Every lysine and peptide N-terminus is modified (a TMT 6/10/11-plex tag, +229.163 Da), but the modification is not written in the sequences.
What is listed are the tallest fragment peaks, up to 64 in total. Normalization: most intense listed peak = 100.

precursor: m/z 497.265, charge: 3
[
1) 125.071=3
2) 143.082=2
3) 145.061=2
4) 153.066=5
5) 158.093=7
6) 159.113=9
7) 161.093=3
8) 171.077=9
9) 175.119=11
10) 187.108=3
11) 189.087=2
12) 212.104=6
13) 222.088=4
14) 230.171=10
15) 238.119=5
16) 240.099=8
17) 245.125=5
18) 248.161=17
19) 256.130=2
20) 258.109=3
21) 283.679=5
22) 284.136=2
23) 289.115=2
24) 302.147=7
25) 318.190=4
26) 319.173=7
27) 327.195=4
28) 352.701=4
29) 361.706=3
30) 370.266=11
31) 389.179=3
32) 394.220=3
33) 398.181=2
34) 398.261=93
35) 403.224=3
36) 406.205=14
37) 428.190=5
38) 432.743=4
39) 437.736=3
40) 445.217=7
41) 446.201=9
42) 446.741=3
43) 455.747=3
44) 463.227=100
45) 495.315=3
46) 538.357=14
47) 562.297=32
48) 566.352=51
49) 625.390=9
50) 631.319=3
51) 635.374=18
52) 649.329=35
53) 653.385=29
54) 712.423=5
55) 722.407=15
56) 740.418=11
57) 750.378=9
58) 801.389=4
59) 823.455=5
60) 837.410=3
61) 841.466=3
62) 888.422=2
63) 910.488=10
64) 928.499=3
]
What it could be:
- PAPASSTSVGSGSR	high, 99%
Modifications: only the fixed ones
Theoretical neutral mass: 1488.7735 Da
Share of listed intensity explained: 85%
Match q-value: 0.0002
Peaks accounted for: 145.06 GS internal, 158.09 y1-NH3, 159.11 SV-CO internal, 161.09 ST-CO internal, 171.08 ST-H2O internal, 175.12 y1, 187.11 SV internal, 189.09 ST internal, 230.17 cleaved tag, 238.12 PAS-H2O internal, 245.13 y2-NH3, 256.13 PAS internal, 289.12 GSGS internal, 302.15 y3-NH3, 319.17 y3, 370.27 a2, 389.18 y4-NH3, 398.26 b2, 406.21 y4, 445.22 y5-H2O, 446.20 y5-NH3, 463.23 y5, 495.32 b3, 538.36 a4, 562.30 y6, 566.35 b4, 625.39 a5, 631.32 y7-H2O, 635.37 b5-H2O, 649.33 y7, 653.39 b5, 712.42 a6, 722.41 b6-H2O, 740.42 b6, 750.38 y8, 823.46 b7-H2O, 837.41 y9, 841.47 b7, 910.49 b8-H2O, 928.50 b8

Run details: Sample organism: Drosophila melanogaster. Experimental condition: run type: fraction series; strain: w1118; material: thorax (skeletal muscle), male; mixed conditions: age 1 week and 8 weeks; fraction: 10. The peptides come from proteins digested with trypsin. The instrument in this experiment was Orbitrap Fusion; ions were fragmented by HCD.